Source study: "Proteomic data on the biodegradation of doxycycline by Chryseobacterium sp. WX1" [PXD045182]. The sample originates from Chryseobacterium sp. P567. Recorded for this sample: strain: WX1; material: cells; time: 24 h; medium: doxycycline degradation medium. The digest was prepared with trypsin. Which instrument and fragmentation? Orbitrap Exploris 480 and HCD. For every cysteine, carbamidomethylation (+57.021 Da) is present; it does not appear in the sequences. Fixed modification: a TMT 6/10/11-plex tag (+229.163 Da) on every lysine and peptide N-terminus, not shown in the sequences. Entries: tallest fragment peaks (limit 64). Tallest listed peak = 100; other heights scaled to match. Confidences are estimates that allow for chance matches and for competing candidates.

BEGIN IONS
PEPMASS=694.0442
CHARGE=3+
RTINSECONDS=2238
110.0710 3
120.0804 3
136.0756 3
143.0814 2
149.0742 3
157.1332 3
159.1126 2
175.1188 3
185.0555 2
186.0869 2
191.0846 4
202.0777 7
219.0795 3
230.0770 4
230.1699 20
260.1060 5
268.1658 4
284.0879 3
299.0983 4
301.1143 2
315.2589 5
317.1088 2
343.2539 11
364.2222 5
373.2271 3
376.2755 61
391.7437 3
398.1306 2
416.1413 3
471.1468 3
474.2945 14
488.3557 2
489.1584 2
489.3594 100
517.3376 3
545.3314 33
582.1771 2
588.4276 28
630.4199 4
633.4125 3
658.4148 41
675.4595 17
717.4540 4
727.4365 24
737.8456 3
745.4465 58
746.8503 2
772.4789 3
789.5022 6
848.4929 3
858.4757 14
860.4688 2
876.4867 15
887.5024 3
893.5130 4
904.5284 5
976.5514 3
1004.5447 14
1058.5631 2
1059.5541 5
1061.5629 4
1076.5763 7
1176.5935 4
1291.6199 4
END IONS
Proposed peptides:
- IMALSMQGDDNSVIK (prob. 0.99)
Calculated monoisotopic mass: 2079.1110 Da
Error: -0.1 ppm
Explained intensity: 88%
Bond coverage: 14 of 14
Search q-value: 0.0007
Residues whose order the peaks leave open: none
Annotation: 489.3594 -> y(2), 376.2755 -> y(1), 745.4465 -> b(5), 658.4148 -> b(4), 545.3314 -> b(3), 588.4276 -> y(3), 727.4365 -> b(5)-H2O, 230.1699 -> whole tag, 675.4595 -> y(4), 876.4867 -> b(6), 1004.5447 -> b(7), 858.4757 -> b(6)-H2O, 474.2945 -> b(2), 343.2539 -> b(1), 1076.5763 -> y(8), 789.5022 -> y(5), 1059.5541 -> y(8)-NH3, 260.1060 -> int. MQ, 315.2589 -> a(1), 904.5284 -> y(6), 1176.5935 -> b(9), 230.0770 -> int. DN, 1061.5629 -> b(8), 1291.6199 -> b(10), 191.0846 -> int. SM-CO, 299.0983 -> int. DNS-H2O, 630.4199 -> a(4), 717.4540 -> a(5), 848.4929 -> a(6), 517.3376 -> a(3), 887.5024 -> y(6)-NH3, 219.0795 -> int. SM, 772.4789 -> y(5)-NH3, 976.5514 -> a(7), 416.1413 -> int. QGDD, 301.1143 -> int. QGD, 317.1088 -> int. DNS, 1058.5631 -> y(8)-H2O, 186.0869 -> int. QG